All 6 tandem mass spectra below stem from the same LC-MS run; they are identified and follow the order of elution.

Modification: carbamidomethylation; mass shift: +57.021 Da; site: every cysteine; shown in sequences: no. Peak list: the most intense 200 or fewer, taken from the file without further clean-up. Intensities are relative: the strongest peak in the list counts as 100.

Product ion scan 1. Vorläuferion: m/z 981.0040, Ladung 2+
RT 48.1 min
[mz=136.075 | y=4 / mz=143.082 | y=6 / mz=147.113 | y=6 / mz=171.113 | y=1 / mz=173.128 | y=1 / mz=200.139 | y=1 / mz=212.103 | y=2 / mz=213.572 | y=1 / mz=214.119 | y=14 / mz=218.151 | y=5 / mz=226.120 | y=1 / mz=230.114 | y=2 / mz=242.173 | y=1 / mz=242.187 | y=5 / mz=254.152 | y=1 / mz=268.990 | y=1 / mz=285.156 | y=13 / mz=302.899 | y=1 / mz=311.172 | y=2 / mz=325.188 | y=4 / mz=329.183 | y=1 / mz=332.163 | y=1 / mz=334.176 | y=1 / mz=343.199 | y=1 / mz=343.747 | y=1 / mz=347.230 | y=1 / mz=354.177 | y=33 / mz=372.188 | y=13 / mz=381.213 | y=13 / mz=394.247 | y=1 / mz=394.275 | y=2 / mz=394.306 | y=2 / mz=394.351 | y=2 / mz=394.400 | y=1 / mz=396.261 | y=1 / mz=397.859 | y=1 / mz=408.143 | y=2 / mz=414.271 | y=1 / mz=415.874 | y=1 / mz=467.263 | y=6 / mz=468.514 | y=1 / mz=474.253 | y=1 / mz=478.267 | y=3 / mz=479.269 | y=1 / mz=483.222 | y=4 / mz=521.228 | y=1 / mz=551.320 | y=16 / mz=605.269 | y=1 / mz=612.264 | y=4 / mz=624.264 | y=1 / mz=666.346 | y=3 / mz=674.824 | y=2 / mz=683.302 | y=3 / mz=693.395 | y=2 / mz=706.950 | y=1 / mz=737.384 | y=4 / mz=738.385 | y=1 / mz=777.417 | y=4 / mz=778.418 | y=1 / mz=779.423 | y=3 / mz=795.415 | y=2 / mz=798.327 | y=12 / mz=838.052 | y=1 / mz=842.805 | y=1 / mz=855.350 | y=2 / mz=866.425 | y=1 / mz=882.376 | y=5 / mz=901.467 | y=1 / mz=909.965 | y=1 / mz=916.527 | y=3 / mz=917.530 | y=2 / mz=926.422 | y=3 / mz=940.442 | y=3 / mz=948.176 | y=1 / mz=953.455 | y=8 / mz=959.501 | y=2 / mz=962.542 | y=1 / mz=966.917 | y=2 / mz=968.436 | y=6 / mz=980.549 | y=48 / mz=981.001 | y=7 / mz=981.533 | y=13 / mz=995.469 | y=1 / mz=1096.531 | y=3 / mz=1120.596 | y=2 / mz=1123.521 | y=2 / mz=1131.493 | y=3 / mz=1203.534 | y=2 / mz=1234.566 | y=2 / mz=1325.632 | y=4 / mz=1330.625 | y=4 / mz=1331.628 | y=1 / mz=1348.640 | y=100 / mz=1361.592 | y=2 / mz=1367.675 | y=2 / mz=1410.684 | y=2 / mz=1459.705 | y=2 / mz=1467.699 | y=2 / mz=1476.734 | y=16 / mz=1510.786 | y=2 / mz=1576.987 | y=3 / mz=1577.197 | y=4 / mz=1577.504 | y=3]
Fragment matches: y(1) +K = 147.113 | y(2) +A = 218.151 | y(3) +Y = 381.213 | y(5) +GI = 551.320 | y(6) +D = 666.346 | y(7) +A = 737.384 | y(8) +E = 866.425 | y(9) +E = 995.469 | y(10) +Q = 1123.521 | y(12) +PQ = 1348.640 | y(12)²⁺ = 674.824 | y(13) +K = 1476.734 | y(14)²⁺ +L = 795.415 | y(17)²⁺ +AAS = 909.965 | b(1) +(carb)-V = 143.082 | b(2) +A = 214.119 | b(3) +A = 285.156 | b(4) +S = 372.188 | b(13) = 1410.684 | b(14) +G = 1467.699 | y(2)-H2O = 200.139 | y(11)-NH3 = 1234.566 | y(12)-H2O = 1330.625 | y(13)-NH3 = 1459.705 | b(4)-H2O = 354.177 | b(5)-H2O = 467.263 | b(7)-NH3 = 693.395 | prec²⁺ = 981.001 | internal GI = 171.113 | internal AAS-H2O = 212.103 | internal PQ = 226.120 | internal AAS = 230.114 | internal LK = 242.187 | internal GIY = 334.176 | internal AASL = 343.199 | internal PQQE = 483.222 | internal PQQEE = 612.264 | internal PQQEEA = 683.302 | imm(Y) = 136.075 | y(7) iso1 = 738.385 | y(12)-H2O iso1 = 1331.628
Peptide candidates: {"(carb)-VAASLKPQQEEADGIYAK": "90%"}
Mass error: +1.7 ppm
Cleavages seen: 16 of 17
Order not shown by the fragments: P7-Q8

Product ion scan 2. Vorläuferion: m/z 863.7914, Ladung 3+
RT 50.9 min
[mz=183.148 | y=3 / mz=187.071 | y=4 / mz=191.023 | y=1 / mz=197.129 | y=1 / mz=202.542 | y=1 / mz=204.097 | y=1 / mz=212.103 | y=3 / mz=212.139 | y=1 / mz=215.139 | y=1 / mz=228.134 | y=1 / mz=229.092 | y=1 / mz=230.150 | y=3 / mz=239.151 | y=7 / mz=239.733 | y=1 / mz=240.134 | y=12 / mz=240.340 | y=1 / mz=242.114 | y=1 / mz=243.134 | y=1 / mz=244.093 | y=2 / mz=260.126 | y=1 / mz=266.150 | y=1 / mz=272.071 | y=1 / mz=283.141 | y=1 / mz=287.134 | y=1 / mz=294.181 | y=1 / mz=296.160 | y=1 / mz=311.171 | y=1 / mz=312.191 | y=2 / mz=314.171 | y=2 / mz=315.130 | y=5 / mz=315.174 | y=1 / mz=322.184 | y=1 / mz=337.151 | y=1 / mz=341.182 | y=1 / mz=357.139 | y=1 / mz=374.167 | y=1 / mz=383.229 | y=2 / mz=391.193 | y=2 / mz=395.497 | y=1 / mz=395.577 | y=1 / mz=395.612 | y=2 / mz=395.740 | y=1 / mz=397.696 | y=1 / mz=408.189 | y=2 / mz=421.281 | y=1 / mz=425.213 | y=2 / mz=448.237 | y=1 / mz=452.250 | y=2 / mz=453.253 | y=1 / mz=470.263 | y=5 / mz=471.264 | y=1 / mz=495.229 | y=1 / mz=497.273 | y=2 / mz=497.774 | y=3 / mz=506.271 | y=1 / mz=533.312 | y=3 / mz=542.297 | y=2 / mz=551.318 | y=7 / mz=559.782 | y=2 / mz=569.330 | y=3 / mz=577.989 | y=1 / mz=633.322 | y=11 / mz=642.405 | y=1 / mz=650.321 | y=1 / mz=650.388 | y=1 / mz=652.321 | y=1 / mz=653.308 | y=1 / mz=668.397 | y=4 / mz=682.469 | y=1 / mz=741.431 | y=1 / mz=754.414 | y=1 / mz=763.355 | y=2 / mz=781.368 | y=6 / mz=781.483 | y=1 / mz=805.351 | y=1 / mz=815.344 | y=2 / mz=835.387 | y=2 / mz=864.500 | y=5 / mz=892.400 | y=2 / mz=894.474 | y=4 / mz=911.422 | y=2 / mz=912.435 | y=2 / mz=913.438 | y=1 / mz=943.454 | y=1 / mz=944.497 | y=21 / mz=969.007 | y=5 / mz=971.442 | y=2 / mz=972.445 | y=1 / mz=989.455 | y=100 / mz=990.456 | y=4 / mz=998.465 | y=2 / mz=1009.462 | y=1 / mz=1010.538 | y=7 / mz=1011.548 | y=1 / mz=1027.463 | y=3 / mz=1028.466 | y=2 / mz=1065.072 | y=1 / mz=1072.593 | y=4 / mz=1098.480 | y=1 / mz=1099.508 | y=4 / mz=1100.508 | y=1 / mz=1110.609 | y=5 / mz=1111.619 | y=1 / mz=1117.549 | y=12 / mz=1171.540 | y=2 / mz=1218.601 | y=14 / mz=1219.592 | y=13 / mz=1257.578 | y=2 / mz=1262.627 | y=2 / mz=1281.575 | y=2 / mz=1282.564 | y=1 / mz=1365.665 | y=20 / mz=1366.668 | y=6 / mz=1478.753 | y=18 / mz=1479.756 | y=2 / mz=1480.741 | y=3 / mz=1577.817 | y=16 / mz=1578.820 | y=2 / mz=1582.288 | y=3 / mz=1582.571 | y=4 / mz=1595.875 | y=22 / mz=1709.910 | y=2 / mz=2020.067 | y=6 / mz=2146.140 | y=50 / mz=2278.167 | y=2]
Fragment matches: y(3) +TDR = 391.193 | y(5) +IE = 633.322 | y(7) +SD = 835.387 | y(8) +G = 892.400 | y(9) +P = 989.455 | y(9)²⁺ = 495.229 | y(10) +K = 1117.549 | y(11) +T = 1218.601 | y(12) +F = 1365.665 | y(13) +L = 1478.753 | y(14) +V = 1577.817 | y(20) = 2146.140 | b(2) +AD = 187.071 | b(3) +Q = 315.130 | b(7) = 754.414 | b(11) = 1110.609 | y(3)-NH3 = 374.167 | y(9)-H2O = 971.442 | b(4)-H2O = 425.213 | b(9)-H2O = 894.474 | b(10)-H2O²⁺ = 497.273 | a(3) = 287.134 | internal IT-H2O = 197.129 | internal TK-H2O = 212.139 | internal IT = 215.139 | internal TK = 230.150 | internal PGS = 242.114 | internal IE = 243.134 | internal DQ = 244.093 | internal TAS = 260.126 | internal PIT-H2O = 294.181 | internal PIT = 312.191 | internal PGSD = 357.139 | internal PITA = 383.229 | internal PITAS = 470.263 | internal PITASV = 569.330 | internal PITAS iso1 = 471.264 | b(10)-H2O²⁺ iso1 = 497.774 | y(9)-H2O iso1 = 972.445 | y(9) iso1 = 990.456 | b(11) iso1 = 1111.619 | y(12) iso1 = 1366.668 | y(13) iso1 = 1479.756 | y(14) iso1 = 1578.820
Peptide candidates: {"ADQKPITASVVLFTKPGSDIETDR at M+1": "99%"}
Cleavages seen: 14 of 23
Order not shown by the fragments: A1-D2, P5-T7, A8-V10, S18-D19, I20-E21, T22-R24

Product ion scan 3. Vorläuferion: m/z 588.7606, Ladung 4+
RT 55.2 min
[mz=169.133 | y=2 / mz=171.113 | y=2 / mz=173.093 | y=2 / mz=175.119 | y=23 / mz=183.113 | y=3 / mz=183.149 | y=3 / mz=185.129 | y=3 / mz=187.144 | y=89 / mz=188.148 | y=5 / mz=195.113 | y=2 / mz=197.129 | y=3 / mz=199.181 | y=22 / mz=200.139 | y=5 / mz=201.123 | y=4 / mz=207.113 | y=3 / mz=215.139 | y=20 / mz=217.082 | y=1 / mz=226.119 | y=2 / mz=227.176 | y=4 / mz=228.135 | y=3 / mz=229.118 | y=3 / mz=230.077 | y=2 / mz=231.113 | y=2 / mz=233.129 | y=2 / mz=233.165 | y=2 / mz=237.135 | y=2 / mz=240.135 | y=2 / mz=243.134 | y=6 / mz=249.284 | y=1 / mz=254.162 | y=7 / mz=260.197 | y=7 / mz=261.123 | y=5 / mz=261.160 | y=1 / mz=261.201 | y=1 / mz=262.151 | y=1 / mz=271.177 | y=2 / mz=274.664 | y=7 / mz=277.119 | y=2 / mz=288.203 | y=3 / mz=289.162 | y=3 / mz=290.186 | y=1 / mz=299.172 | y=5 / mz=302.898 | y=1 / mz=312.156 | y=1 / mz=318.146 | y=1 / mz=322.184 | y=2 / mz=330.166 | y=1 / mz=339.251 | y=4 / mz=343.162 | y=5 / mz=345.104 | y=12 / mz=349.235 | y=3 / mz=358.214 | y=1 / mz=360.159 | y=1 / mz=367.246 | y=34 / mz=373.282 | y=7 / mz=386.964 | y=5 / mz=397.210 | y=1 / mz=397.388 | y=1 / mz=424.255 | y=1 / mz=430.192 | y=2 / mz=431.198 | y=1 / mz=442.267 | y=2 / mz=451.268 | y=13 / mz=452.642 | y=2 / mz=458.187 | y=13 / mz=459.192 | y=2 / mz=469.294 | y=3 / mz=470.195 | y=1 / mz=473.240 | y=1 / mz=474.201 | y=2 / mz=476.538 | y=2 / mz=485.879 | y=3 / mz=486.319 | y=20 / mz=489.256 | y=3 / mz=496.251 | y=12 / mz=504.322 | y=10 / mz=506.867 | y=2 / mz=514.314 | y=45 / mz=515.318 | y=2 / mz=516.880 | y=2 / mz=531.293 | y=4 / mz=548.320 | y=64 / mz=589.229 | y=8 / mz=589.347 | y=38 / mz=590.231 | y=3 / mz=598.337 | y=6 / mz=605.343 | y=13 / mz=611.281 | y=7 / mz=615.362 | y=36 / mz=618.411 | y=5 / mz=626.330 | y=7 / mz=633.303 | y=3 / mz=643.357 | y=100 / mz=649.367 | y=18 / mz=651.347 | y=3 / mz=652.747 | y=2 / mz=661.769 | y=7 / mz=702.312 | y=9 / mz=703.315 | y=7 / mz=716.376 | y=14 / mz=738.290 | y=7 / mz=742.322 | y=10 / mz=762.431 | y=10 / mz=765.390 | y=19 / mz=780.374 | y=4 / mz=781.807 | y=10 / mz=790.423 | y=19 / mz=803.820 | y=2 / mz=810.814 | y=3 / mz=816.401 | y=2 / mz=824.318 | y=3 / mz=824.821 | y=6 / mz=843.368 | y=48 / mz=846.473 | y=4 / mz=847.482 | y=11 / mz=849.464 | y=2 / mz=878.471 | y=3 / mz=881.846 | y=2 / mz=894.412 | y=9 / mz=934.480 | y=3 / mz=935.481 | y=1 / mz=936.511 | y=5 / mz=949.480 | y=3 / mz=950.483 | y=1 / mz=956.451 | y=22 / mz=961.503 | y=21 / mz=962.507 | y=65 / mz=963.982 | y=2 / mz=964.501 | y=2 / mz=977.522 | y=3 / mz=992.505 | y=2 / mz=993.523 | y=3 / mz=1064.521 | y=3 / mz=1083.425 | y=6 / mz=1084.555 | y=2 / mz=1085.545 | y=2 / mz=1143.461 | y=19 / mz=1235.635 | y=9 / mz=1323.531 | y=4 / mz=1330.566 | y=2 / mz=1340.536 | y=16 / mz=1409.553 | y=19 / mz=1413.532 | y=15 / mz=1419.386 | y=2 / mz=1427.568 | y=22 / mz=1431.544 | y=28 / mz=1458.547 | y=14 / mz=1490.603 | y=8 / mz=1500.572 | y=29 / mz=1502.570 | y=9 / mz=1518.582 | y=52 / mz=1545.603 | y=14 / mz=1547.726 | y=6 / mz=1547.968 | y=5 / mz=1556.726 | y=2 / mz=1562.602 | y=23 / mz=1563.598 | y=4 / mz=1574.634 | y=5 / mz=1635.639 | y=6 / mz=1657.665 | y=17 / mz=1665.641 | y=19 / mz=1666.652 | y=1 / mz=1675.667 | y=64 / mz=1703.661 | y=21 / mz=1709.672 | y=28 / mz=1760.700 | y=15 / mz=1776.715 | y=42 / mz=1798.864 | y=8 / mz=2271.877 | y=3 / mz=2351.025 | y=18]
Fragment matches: y(1) +R = 175.119 | y(2) +I = 288.203 | y(3) +Y = 451.268 | y(4) +P = 548.320 | y(4)²⁺ = 274.664 | y(5) +T = 649.367 | y(13)²⁺ = 738.290 | y(14) +S = 1562.602 | y(14)²⁺ = 781.807 | y(15) +F = 1709.672 | b(2) +RP = 254.162 | b(3) +L = 367.246 | b(4) +F = 514.314 | b(5) +E = 643.357 | b(5)²⁺ = 322.184 | b(6) +F = 790.423 | b(8) +SG = 934.480 | b(15) = 1703.661 | y(2)-NH3 = 271.177 | y(4)-NH3 = 531.293 | y(13)-NH3 = 1458.547 | b(2)-NH3 = 237.135 | b(3)-H2O = 349.235 | b(5)-NH3 = 626.330 | a(3) = 339.251 | a(4) = 486.319 | a(5) = 615.362 | a(6) = 762.431 | a(15) = 1675.667 | internal PLF = 358.214 | b(4) iso1 = 515.318 | b(8) iso1 = 935.481 | y(14) iso1 = 1563.598
Peptide candidates: {"RPLFEFSGACPGCGETPYIR, carrying a calcium ion in place of two protons (+37.947 Da) at an undetermined site": "90%"}

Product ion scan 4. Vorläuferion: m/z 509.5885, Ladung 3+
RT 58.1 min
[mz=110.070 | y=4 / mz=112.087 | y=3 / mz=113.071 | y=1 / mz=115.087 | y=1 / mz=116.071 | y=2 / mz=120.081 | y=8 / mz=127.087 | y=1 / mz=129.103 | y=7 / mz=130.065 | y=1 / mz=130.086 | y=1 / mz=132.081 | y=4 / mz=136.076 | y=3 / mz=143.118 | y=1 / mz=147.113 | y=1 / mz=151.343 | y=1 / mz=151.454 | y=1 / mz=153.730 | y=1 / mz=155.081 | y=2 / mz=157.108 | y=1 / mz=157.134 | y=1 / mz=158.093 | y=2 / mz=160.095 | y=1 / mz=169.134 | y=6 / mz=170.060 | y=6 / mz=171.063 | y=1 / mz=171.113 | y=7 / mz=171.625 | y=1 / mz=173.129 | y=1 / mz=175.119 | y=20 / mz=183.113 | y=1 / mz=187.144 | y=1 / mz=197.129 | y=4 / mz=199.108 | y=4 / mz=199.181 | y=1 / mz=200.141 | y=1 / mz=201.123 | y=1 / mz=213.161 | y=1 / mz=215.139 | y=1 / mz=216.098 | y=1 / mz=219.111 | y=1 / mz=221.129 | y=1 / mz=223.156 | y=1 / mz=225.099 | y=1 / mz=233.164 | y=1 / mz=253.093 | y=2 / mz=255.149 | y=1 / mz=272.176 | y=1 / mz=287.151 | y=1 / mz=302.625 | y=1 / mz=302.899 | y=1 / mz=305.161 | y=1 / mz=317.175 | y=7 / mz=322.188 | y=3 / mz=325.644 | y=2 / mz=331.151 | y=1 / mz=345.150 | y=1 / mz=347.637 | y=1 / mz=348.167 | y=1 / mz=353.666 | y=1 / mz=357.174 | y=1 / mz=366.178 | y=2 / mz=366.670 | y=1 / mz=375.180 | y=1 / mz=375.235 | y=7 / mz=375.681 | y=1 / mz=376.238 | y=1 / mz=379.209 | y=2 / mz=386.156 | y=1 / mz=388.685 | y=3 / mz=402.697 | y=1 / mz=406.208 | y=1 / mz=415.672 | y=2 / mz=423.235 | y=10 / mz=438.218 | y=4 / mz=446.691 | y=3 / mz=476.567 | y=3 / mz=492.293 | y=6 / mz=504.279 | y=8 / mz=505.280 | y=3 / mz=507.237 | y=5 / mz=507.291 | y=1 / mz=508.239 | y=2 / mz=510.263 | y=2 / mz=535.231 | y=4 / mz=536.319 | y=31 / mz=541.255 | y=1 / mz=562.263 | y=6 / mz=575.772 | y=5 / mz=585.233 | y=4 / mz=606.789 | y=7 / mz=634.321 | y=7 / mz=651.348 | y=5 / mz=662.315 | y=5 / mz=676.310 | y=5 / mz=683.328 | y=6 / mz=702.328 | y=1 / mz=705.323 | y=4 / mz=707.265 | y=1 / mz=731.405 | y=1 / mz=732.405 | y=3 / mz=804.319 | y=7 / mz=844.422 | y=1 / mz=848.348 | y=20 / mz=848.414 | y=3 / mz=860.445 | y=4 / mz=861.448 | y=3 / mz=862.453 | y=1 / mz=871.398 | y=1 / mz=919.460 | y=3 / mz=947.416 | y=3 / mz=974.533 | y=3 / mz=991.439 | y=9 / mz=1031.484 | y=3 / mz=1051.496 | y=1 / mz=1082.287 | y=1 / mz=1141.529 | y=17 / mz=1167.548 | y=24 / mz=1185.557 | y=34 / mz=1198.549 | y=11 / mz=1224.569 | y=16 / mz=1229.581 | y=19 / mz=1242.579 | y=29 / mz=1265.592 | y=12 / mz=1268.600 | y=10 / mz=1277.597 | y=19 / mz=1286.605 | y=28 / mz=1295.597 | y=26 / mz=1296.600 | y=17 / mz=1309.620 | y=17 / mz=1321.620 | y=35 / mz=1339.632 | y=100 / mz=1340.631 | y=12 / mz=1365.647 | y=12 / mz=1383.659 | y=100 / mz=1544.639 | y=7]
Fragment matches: y(1) +R = 175.119 | y(2) +F = 322.188 | y(3) +T = 423.235 | y(4) +L = 536.319 | y(5)²⁺ +D(ca) = 345.150 | y(9) = 1031.484 | y(11) +PT = 1229.581 | y(13)³⁺ +PT = 476.567 | b(2) +VP = 197.129 | b(10) = 991.439 | y(1)-H2O = 157.108 | y(1)-NH3 = 158.093 | y(2)-NH3 = 305.161 | y(3)-NH3 = 406.208 | y(9)-H2O²⁺ = 507.237 | y(11)-NH3²⁺ = 606.789 | a(2) = 169.134 | imm(R-NH3) = 112.087 | imm(F) = 120.081
Peptide candidates: {"VPTPTGSVVDLTFR plus a calcium ion in place of two protons (+37.947 Da), site not determined": "90%"}

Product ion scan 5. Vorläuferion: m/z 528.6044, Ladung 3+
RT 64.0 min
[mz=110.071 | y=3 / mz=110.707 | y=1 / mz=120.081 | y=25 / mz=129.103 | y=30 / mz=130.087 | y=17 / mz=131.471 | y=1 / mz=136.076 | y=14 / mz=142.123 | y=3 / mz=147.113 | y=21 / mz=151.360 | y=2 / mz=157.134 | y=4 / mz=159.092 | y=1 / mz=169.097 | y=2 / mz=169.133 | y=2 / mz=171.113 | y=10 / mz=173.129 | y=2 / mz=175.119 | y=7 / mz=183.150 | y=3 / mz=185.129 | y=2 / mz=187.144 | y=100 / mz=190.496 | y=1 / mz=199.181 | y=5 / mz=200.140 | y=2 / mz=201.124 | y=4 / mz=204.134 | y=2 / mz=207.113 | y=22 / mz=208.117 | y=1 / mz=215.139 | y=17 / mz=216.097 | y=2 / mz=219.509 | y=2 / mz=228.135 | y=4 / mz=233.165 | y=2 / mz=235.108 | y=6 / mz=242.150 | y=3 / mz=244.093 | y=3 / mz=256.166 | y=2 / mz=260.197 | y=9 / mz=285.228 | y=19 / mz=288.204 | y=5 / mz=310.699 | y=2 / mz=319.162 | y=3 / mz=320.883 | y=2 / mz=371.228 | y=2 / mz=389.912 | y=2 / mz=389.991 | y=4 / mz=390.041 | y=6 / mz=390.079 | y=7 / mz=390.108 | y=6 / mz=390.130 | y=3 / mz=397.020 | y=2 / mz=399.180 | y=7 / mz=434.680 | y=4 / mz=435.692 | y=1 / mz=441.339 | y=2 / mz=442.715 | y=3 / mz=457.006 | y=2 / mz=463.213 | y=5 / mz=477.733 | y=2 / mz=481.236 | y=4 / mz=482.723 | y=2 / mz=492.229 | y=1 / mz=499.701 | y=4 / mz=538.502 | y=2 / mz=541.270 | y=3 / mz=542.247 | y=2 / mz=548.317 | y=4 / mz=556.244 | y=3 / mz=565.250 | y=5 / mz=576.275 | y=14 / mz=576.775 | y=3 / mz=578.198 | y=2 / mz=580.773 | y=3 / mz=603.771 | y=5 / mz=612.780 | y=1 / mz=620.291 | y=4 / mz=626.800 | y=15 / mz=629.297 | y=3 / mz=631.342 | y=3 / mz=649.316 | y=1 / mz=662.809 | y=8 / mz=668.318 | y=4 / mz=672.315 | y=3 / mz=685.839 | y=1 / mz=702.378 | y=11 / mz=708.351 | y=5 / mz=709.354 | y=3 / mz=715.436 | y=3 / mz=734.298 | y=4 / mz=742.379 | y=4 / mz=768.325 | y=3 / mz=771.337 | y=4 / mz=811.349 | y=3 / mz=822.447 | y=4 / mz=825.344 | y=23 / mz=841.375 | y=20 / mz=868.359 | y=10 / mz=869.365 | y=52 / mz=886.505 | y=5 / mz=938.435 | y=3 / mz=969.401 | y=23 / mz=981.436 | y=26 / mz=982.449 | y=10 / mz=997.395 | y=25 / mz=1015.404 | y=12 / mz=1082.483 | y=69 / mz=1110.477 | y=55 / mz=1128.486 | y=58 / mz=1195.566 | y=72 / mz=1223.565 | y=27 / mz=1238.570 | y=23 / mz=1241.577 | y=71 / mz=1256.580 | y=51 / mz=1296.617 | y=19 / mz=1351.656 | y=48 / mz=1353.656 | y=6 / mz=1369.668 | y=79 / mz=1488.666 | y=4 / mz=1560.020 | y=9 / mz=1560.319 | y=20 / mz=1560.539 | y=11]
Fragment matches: y(1) +K = 147.113 | y(2) +L = 260.197 | y(6) = 715.436 | y(11) = 1256.580 | y(12) +I = 1369.668 | b(2) +TL = 215.139 | b(7) = 702.378 | b(8) +E(ca) = 869.365 | b(11) +LVN = 1195.566 | y(1)-H2O = 129.103 | y(1)-NH3 = 130.087 | y(3)-H2O = 371.228 | y(8)-H2O²⁺ = 481.236 | y(11)-H2O = 1238.570 | y(11)-NH3²⁺ = 620.291 | y(12)-H2O = 1351.656 | a(2) = 187.144 | a(8) = 841.375 | internal IGG = 228.135 | imm(Y) = 136.076
Peptide candidates: {"TLIGGYPELVNELK plus a calcium ion in place of two protons (+37.947 Da), site not determined": "90%"}

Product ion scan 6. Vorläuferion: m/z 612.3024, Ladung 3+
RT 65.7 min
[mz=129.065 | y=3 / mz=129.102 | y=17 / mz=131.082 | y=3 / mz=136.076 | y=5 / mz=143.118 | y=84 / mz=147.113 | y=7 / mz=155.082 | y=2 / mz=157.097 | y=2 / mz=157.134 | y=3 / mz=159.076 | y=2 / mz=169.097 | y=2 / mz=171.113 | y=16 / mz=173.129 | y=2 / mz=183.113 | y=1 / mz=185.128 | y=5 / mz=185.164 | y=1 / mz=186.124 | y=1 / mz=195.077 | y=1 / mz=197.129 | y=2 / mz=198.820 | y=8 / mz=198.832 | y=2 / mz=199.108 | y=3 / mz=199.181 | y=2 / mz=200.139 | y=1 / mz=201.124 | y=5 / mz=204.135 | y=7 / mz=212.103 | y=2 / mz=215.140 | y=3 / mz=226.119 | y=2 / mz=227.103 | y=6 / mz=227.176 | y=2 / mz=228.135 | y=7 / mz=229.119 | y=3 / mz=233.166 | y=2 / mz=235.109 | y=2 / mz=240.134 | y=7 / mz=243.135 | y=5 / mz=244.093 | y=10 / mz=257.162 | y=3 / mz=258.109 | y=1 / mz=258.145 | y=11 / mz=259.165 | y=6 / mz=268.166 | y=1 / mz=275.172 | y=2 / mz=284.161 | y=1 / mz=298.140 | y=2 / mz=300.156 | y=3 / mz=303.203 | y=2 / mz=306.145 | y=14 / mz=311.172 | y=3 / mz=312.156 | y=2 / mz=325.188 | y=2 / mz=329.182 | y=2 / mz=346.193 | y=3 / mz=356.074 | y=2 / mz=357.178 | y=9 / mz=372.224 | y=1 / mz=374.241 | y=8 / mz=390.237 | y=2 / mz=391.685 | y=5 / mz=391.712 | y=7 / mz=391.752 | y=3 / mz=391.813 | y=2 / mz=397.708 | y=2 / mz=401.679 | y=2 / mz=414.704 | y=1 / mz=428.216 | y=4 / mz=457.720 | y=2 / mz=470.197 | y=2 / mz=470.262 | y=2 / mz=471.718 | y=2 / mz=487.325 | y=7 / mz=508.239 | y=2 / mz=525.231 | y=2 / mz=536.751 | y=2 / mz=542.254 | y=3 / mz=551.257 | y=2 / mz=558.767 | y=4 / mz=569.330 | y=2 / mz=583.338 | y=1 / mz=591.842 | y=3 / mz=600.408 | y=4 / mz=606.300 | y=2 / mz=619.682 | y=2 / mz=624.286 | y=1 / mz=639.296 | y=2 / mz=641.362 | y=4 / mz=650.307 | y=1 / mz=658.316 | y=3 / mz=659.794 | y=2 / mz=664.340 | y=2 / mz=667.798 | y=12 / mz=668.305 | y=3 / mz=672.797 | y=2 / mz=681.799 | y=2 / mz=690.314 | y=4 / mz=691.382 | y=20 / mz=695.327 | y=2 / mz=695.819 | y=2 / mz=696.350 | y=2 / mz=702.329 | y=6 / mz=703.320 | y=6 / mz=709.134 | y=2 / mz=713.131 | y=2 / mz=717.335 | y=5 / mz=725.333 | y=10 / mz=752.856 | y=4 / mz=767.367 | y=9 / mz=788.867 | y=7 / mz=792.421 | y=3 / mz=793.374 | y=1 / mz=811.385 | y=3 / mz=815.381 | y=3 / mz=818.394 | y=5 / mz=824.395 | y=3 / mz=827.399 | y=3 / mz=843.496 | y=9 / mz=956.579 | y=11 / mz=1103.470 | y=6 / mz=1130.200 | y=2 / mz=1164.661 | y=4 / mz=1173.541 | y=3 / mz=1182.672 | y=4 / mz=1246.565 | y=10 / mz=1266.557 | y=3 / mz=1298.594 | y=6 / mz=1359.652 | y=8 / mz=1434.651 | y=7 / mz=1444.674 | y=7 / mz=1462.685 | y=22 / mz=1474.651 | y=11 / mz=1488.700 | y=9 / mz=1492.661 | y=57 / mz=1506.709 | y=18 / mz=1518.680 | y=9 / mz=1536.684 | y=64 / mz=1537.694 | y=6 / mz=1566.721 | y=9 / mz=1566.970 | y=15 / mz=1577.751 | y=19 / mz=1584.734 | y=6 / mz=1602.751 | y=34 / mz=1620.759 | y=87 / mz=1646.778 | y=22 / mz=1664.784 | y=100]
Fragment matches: y(1) +K = 147.113 | y(2) +G = 204.135 | y(3) +V = 303.203 | y(4) +S = 390.237 | y(7) +PGF = 691.382 | y(7)²⁺ = 346.193 | y(8) +T = 792.421 | y(12) = 1246.565 | y(13) +I = 1359.652 | y(14) +F = 1506.709 | y(15) +A = 1577.751 | y(16) +S = 1664.784 | b(2) +GI = 171.113 | b(3) +S = 258.145 | b(4) +A = 329.182 | b(13) = 1298.594 | y(1)-H2O = 129.102 | y(2)-H2O = 186.124 | y(4)-H2O = 372.224 | y(14)-H2O = 1488.700 | y(16)-H2O = 1646.778 | b(3)-H2O = 240.134 | b(4)-H2O = 311.172 | a(2) = 143.118 | prec-H2O³⁺ = 606.300 | internal TTP = 300.156 | internal SAF = 306.145 | internal E(ca)ST = 356.074 | internal TTPG = 357.178
Peptide candidates: {"GISAFIVESTTPGFSVGK, carrying a calcium ion in place of two protons (+37.947 Da) at an undetermined site": "90%"}

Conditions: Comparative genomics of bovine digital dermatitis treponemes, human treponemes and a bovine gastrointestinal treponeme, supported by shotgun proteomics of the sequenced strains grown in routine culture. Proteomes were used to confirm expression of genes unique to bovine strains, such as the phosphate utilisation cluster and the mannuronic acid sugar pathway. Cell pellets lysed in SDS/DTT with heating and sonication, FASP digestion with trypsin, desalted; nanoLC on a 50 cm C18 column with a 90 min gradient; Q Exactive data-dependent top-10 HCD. Experimental condition: organism: Treponema phagedenis; material: cell pellet. The protease here was trypsin. The experiment used Q Exactive as its mass spectrometer.